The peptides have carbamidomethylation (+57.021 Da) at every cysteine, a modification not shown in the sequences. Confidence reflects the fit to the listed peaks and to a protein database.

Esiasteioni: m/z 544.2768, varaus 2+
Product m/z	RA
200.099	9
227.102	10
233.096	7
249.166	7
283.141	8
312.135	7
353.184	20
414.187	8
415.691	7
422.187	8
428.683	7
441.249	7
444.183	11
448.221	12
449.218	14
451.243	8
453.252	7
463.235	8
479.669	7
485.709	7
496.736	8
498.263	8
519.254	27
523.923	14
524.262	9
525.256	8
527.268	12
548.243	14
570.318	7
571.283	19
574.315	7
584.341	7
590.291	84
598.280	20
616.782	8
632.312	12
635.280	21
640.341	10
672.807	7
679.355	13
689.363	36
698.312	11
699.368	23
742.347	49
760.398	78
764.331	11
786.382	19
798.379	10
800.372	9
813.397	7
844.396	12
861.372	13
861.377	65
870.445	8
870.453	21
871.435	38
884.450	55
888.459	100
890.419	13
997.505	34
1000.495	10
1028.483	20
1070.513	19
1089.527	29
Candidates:
1. AQQAVAAWDK - 90%
PTMs: none | Error: -6.2 ppm | Organism: Brucella abortus
Peak identities: y3 at 448.221; b5 at 498.263; y4 at 519.254; y5 at 590.291; b7 at 640.341; y6 at 689.363; y7 at 760.398; y8-H2O at 870.445; y8-NH3 at 871.435; y8 at 888.459

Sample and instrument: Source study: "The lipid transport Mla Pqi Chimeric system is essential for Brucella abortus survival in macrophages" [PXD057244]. Species: Brucella abortus. The sample: material: cell lysate; extract: Strep-tag affinity pull-down of MpcA (MagStrep XT beads). Digestion of the proteins employed trypsin. The instrument in this experiment was timsTOF Pro.